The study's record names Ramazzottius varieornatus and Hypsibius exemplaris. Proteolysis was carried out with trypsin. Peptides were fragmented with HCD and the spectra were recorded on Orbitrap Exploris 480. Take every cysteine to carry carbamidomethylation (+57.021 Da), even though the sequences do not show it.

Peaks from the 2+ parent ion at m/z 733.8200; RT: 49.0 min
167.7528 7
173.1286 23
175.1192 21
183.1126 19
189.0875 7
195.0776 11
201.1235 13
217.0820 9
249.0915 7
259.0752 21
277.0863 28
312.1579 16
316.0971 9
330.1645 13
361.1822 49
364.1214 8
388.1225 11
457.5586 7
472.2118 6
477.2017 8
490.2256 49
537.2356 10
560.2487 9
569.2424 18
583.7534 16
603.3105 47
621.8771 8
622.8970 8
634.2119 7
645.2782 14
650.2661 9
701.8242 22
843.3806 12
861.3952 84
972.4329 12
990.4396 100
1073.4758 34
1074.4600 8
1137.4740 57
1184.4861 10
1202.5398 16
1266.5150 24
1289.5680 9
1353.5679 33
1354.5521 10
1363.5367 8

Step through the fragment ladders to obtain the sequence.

The precursor ion at m/z 733.8200 carries charge 2+, so its neutral mass is 1465.625 Da.

y series, read from the C-terminus, beginning at water plus a proton (19.018):
y1 175.1192: +156.1014 = R
y? 361.1822: +186.0630 = a mass that would fit W, or A + D, or E + G
y? 490.2256: +129.0434 = E
y? 603.3105: +113.0849 = L/I
y? 861.3952: +258.0847 = perhaps E + E
y? 990.4396: +129.0444 = E
y? 1137.4740: +147.0344 = M(+15.99)
y? 1266.5150: +129.0410 = E
MH+ minus the last y ion: 200.12 = a mass that would fit L/I + S, or T + V

The b-ion series, read from the N-terminus, with a start of 1.007 (one proton):
b2 201.1235: +200.1162 = a mass that would fit L/I + S, or T + V
b3 330.1645: +129.0410 = E
b4 477.2017: +147.0372 = M(+15.99)

Putting the steps together: <gap 200.1162>EM(ox)E<gap 258.0847>LE<gap 186.0630>R. This is not a full sequence. Each L may be isoleucine.

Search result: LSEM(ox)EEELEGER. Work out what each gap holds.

LS accounts for the 200.1162 gap (calc. 200.116).
EE accounts for the 258.0847 gap (calc. 258.085).
GE accounts for the 186.0630 gap (calc. 186.064).
Whole peptide: calculated 1465.624 Da, measured 1465.625.

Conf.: confident, 99%
Peak annotations: 175.1192 = y1, 361.1822 = y3, 490.2256 = y4, 603.3105 = y5, 861.3952 = y7, 990.4396 = y8, 1137.4740 = y9, 569.2424 = y9++, 1266.5150 = y10, 201.1235 = b2, 330.1645 = b3, 477.2017 = b4, 472.2118 = y4-H2O, 843.3806 = y7-H2O, 972.4329 = y8-H2O, 1073.4758 = y9-CH4SO, 183.1126 = b2-H2O, 312.1579 = b3-H2O, 173.1286 = a2, 701.8242 = precursor-CH4SO++, 189.0875 = internal-SE-CO, 217.0820 = internal-SE, 249.0915 = internal-EM(ox)-CO, 259.0752 = internal-EM(ox)-H2O, 277.0863 = internal-EM(ox)